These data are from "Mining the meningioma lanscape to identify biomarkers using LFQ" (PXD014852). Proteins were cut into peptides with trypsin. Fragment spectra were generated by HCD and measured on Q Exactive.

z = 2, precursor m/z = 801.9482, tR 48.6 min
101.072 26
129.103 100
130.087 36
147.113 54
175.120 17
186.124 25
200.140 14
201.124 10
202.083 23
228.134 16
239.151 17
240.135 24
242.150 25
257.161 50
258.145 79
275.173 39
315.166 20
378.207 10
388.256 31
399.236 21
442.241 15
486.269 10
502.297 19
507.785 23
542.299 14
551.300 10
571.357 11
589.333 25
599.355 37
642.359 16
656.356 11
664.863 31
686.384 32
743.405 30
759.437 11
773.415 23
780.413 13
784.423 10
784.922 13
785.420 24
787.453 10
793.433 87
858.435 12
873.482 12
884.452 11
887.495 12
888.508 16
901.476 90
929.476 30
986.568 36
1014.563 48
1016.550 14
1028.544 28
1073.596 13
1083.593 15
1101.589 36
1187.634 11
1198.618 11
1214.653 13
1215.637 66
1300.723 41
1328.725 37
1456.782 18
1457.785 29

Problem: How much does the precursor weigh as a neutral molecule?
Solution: It comes to 1601.882 Da, via (m/z − 1.00728) × 2.

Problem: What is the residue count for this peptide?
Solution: A total of 14 residues.

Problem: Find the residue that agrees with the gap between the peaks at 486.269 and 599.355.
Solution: Here the gap is 113.086, a match for leucine or isoleucine (L/I) with its residue mass of 113.084.

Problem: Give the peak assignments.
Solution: 147.113 is y1; 275.173 is y2; 388.256 is y3; 502.297 is y4; 589.333 is y5; 399.236 is b3; 486.269 is b4; 599.355 is b5; 686.384 is b6; 773.415 is b7; 901.476 is b8; 1014.563 is b9; 507.785 is b9++; 1101.589 is b10; 551.300 is b10++; 1215.637 is b11; 1328.725 is b12; 664.863 is b12++; 1456.782 is b13; 129.103 is y1-H2O; 130.087 is y1-NH3; 257.161 is y2-H2O; 258.145 is y2-NH3; 1187.634 is y11-NH3; 378.207 is b7-H2O++; 884.452 is b8-NH3; 442.241 is b8-H2O++; 1083.593 is b10-H2O; 542.299 is b10-H2O++; 1198.618 is b11-NH3; 656.356 is b12-NH3++; 571.357 is a5; 873.482 is a8; 986.568 is a9; 1073.596 is a10; 1300.723 is a12; 793.433 is p-NH3++; 200.140 is NL-CO internal; 201.124 is SL internal; 202.083 is SN internal; 228.134 is NL internal; 242.150 is QL internal; 315.166 is LSN internal; 101.072 is Q immonium; 1457.785 is b13 isotope

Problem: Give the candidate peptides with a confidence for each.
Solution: RIESLSSQLSNLQK
How sure: 0.99

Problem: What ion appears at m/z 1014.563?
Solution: The m/z 1014.563 peak is b9, meaning the first 9 residues (RIESLSSQL), charge 1+.

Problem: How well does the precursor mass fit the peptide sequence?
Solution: Since the calculated m/z is 801.9441, the error works out to +5.1 ppm.